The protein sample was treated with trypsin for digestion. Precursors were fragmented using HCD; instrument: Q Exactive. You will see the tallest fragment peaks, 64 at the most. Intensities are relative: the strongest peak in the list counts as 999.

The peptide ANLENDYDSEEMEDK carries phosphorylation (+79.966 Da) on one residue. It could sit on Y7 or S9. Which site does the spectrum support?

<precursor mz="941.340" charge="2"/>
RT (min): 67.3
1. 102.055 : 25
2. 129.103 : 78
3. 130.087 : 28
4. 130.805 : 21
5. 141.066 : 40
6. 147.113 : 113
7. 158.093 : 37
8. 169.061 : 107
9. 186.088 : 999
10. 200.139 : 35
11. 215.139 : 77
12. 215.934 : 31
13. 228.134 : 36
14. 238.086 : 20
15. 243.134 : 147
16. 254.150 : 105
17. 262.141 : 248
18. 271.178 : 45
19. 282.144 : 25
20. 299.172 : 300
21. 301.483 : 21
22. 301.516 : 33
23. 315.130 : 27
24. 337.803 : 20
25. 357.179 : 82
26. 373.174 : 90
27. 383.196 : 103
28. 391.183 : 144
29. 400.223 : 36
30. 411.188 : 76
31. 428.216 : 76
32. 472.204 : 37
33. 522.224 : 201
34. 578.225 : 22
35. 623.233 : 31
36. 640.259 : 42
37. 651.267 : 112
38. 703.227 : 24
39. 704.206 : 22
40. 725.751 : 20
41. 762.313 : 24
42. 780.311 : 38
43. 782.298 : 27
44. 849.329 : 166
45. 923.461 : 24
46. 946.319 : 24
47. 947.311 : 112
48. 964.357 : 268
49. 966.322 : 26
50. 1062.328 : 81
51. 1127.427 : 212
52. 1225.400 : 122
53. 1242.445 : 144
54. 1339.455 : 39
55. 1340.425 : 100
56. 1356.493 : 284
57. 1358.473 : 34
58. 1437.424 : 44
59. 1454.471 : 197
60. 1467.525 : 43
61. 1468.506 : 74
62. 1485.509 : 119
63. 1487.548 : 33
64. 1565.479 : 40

Compatible with y7 at 947.311 and y8 at 1062.328: S9. Not compatible: Y7. The residue carrying it is S9: ANLENDYDS[Phospho]EEMEDK.

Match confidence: confident
Fragment assignments: {"imm E": 102.055, "y1-H2O": 129.103, "y1-NH3": 130.087, "y1": 147.113, "a2": 158.093, "b2-NH3": 169.061, "b2": 186.088, "int NL-CO": 200.139, "int LE-CO": 215.139, "int NL": 228.134, "int LE": 243.134, "y2": 262.141, "a3": 271.178, "b3-NH3": 282.144, "b3": 299.172, "int NLE": 357.179, "y3-H2O": 373.174, "y3": 391.183, "a4": 400.223, "b4-NH3": 411.188, "b4": 428.216, "int LEND": 472.204, "y4": 522.224, "b6-NH3": 640.259, "y5": 651.267, "y6": 780.311, "y7-H3PO4": 849.329, "y7": 947.311, "y8-H3PO4": 964.357, "y8": 1062.328, "y9-H3PO4": 1127.427, "y9": 1225.400, "y10-H3PO4": 1242.445, "y10": 1340.425, "y11-H3PO4": 1356.493, "y11": 1454.471}